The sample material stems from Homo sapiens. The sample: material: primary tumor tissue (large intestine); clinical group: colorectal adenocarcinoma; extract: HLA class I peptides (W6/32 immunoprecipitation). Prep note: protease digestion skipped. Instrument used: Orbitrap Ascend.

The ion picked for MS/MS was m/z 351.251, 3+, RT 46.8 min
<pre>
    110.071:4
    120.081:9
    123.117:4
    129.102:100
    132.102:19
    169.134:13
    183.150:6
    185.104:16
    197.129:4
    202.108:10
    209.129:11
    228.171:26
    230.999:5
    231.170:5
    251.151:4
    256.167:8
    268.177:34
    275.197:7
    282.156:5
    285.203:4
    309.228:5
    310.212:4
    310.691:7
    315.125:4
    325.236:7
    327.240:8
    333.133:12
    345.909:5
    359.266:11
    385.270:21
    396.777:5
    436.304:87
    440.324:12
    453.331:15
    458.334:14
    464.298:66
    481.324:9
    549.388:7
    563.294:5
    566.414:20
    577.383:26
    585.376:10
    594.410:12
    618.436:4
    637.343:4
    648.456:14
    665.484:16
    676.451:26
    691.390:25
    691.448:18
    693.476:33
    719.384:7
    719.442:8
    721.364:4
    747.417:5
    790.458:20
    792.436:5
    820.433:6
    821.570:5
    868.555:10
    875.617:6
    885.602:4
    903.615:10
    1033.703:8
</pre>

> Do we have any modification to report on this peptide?
Nope.

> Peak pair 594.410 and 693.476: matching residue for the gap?
gap=99.066; residue=valine (V); residue mass=99.068

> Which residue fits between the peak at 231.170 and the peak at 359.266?
For a gap of 128.096, the match is lysine (K), with residue mass 128.095.

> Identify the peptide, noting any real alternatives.
* KRPVIVKVL, probability 0.99

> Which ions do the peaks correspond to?
* 132.102 = y1
* 231.170 = y2
* 359.266 = y3
* 458.334 = y4
* 285.203 = b2
* 481.324 = b4
* 594.410 = b5
* 693.476 = b6
* 821.570 = b7
* 440.324 = y4-18
* 268.177 = b2-17
* 464.298 = b4-17
* 577.383 = b5-17
* 676.451 = b6-17
* 903.615 = b8-17
* 453.331 = a4
* 566.414 = a5
* 665.484 = a6
* 310.212 = int PVI
* 327.240 = int VKV

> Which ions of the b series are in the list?
b2, b4, b5, b6 and b7.

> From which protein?
Gamma-interferon-inducible protein 16 (IFI16, Q16666), residues 202 to 210.

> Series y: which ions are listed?
y1, y2, y3 and y4.